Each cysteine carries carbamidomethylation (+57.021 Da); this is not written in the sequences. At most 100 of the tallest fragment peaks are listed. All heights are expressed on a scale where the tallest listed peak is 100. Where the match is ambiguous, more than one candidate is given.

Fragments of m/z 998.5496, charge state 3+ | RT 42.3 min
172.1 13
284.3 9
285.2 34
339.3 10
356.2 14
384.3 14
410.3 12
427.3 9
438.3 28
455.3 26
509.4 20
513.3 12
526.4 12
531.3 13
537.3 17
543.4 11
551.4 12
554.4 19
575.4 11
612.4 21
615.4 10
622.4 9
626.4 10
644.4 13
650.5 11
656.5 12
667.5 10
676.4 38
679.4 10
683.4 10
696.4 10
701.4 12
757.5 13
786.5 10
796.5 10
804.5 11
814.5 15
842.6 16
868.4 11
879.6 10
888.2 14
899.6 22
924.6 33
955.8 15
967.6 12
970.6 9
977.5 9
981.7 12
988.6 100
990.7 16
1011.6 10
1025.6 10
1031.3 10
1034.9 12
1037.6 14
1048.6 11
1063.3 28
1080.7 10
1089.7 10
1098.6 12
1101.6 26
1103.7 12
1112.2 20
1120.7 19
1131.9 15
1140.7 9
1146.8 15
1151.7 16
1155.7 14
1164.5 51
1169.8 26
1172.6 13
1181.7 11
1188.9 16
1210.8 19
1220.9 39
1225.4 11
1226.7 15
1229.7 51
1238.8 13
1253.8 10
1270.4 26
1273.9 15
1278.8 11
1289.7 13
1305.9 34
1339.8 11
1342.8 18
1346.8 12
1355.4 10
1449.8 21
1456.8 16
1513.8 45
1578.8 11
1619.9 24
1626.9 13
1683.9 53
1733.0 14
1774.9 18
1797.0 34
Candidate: GNLVAVISDGSAILGLGNLGALPSKPVM[Oxidation]EGK, probability 0.99
PTMs: oxidation on M28
Theoretical neutral mass: 2992.6267 Da
Error: +0.1 ppm
Explained intensity: 52%
Order not shown by the fragments: G1-N2, S11-A12, P23-S24, P26-K31
Identified fragments: 676.4 y6; 804.5 y7; 988.6 y9; 1101.6 y10; 551.4 y10++; 1172.6 y11; 1229.7 y12; 615.4 y12++; 1342.8 y13; 1456.8 y14; 1513.8 y15; 757.5 y15++; 1626.9 y16; 1683.9 y17; 842.6 y17++; 1797.0 y18; 955.8 y19++; 1034.9 y21++; 1063.3 y22++; 1120.7 y23++; 1164.5 y24++; 1220.9 y25++; 1270.4 y26++; 1305.9 y27++; 1355.4 y28++; 172.1 b2; 285.2 b3; 384.3 b4; 455.3 b5; 554.4 b6; 667.5 b7; 786.5 y7-H2O; 438.3 b5-NH3; 537.3 b6-NH3; 356.2 a4; 427.3 a5; 526.4 a6

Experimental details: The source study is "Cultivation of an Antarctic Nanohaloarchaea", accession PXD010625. Sample details: run type: fraction series; organism: Candidatus Nanohaloarchaeum antarcticus with Halorubrum lacusprofundi (enrichment co-culture); material: cells (whole cell protein extract); extract: SDS-PAGE gel slice, in-gel trypsin digest; fraction: gel slice below 52 kDa. Digestion protease: trypsin. The mass spectrometer was Orbitrap Fusion Lumos. Fragments were measured at unit resolution, so match them within 0.5 m/z.